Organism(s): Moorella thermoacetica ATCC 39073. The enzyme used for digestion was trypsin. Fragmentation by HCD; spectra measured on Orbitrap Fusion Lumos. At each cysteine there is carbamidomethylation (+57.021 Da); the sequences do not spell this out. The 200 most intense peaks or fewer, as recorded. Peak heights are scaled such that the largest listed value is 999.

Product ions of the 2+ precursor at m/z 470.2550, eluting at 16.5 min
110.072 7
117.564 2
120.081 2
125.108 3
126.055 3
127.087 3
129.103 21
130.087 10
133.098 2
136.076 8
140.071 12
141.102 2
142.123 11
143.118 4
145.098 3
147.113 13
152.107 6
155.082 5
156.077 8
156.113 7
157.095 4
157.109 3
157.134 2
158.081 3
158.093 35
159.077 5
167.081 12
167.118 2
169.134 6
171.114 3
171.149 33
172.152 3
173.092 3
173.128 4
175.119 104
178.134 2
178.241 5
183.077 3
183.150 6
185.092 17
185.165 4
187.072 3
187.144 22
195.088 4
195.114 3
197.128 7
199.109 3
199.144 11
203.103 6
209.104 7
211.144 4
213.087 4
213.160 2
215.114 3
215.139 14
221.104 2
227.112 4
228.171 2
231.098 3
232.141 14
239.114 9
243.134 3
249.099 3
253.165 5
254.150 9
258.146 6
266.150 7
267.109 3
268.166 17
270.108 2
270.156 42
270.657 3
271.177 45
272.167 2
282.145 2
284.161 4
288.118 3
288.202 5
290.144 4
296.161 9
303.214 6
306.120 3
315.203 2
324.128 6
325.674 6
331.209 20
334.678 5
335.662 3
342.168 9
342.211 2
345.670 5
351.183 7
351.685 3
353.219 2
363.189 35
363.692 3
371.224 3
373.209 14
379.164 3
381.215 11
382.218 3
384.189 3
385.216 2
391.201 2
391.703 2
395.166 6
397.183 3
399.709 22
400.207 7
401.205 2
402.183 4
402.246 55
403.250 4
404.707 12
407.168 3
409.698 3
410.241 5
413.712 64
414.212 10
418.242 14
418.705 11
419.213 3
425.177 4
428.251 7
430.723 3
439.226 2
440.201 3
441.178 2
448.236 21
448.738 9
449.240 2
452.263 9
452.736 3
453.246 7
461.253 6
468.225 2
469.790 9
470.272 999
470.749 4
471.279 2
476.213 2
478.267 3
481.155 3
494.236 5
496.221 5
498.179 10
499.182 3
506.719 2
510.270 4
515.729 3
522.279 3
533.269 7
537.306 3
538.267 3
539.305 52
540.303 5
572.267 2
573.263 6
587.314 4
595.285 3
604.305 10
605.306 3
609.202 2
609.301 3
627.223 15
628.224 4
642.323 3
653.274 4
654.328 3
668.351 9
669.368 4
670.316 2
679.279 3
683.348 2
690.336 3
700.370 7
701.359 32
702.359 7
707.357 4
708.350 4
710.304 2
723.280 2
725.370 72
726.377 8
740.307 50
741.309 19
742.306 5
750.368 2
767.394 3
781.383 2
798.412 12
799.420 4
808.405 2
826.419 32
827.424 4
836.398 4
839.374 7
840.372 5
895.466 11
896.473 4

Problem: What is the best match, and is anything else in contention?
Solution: LTGEHAVGR
Certainty: high

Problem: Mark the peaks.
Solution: 175.119 -> y1, 725.370 -> y7, 413.712 -> y8^2, 402.246 -> y4, 539.305 -> y5, 270.156 -> y5^2, 363.189 -> y7^2, 158.093 -> y1-17, 826.419 -> y8, 187.144 -> a2, 331.209 -> y3, 215.139 -> b2, 373.209 -> a4, 232.141 -> y2, 404.707 -> y8-18^2, 414.212 -> y8^2 13C, 668.351 -> y6, 239.114 -> EH-28 internal, 254.150 -> b3-18, 726.377 -> y7 13C, 209.104 -> HA internal, 110.072 -> H immonium, 197.128 -> b2-18, 461.253 -> precursor-18^2, 324.128 -> GEH internal, 395.166 -> GEHA internal, 325.674 -> y6-18^2, 159.077 -> TG internal, 334.678 -> y6^2, 143.118 -> AV-28 internal, 425.177 -> TGEH internal, 510.270 -> a5, 827.424 -> y8 13C, 403.250 -> y4 13C, 708.350 -> y7-17, 707.357 -> y7-18, 215.114 -> y2-17, 288.118 -> TGE internal, 267.109 -> EH internal, 306.120 -> GEH-18 internal, 363.692 -> y7^2 13C, 157.109 -> y1-18, 270.657 -> y5^2 13C, 538.267 -> b5, 249.099 -> EH-18 internal, 609.301 -> b6, 522.279 -> y5-17, 187.072 -> GE internal, 171.114 -> AV internal, 808.405 -> y8-18, 385.216 -> y4-17, 401.205 -> b4, 270.108 -> TGE-18 internal

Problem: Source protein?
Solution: Phosphopentomutase (deoB, Q2RID0), residues 182 to 190 (shared; other genes: 1).